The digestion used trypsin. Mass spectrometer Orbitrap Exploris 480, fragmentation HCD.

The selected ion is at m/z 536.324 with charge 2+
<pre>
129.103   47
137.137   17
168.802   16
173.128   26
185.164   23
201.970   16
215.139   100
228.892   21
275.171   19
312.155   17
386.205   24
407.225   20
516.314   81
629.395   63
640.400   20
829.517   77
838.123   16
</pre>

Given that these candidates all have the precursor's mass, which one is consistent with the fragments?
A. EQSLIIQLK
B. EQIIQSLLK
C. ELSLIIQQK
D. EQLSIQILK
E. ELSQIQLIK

It's C: ELSLIIQQK.

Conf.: confident
Explained peaks: y1-H2O (129.103); a2 (215.139); y2 (275.171); b3-H2O (312.155); y3-NH3 (386.205); y4 (516.314); y5 (629.395); y7 (829.517)